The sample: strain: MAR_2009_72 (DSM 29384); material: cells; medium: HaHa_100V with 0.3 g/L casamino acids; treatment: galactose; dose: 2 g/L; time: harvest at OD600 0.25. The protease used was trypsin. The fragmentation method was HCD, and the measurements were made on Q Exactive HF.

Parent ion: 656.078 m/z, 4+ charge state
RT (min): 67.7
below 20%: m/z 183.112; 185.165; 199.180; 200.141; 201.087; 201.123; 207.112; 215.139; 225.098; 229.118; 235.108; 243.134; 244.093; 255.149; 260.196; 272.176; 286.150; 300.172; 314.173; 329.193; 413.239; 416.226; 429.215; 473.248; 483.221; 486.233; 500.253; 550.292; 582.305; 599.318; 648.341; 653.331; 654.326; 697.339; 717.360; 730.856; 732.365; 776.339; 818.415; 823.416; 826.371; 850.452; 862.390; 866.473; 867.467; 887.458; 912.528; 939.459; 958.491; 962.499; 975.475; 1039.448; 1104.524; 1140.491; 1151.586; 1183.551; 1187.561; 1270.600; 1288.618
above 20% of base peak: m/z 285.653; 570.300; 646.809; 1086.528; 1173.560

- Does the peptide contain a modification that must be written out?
  Negative.

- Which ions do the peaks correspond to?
  272.176 (a(2)) | 285.653 (y(6)++) | 300.172 (b(2)) | 314.173 (internal LEA) | 329.193 (y(3)) | 413.239 (internal LEAV) | 416.226 (y(4)) | 429.215 (b(3)) | 473.248 (y(5)) | 500.253 (b(4)) | 570.300 (y(6)) | 599.318 (b(5)) | 730.856 (b(12)++) | 818.415 (y(8))

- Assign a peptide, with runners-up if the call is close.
  WLEAVPETYKNEIETTFPGSPGR (firm, 99%)